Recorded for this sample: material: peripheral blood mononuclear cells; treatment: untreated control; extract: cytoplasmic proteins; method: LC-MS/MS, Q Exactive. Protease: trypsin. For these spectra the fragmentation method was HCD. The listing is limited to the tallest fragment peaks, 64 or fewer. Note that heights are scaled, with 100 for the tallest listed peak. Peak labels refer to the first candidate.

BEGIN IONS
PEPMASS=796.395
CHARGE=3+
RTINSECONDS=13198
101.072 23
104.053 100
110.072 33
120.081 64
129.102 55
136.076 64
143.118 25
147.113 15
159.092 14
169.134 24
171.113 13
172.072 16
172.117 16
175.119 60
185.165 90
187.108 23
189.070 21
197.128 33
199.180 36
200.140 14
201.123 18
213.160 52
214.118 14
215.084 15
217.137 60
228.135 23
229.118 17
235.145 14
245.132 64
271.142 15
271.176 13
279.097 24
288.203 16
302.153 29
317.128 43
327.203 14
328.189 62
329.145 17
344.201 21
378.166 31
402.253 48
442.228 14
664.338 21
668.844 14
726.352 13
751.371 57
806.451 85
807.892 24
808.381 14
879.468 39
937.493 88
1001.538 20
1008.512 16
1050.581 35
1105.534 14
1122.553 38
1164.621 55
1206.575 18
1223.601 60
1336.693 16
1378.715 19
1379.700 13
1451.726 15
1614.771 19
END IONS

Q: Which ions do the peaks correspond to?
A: 175.119: y1 +R, 288.203: y2 +I, 664.338: y5 +FDN, 751.371: y6 +S, 879.468: y7 +K, 1008.512: y8 +E, 1122.553: y9 +N, 1223.601: y10 +T, 1336.693: y11 +I, 668.844: y11^2, 1451.726: y12 +D, 726.352: y12^2, 1614.771: y13 +Y, 807.892: y13^2, 317.128: b4, 271.176: y2-NH3, 1105.534: y9-NH3, 1206.575: y10-NH3, 101.072: a2, 302.153: int MGI, 344.201: int MLV, 378.166: int VYD, 104.053: immonium M, 120.081: immonium F, 136.076: immonium Y

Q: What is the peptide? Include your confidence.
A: GAMGIMLVYDITNEKSFDNIR
Confidence: 0.99

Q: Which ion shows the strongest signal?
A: The peak at m/z 104.053 is the ion immonium M, which here means the immonium ion of methionine.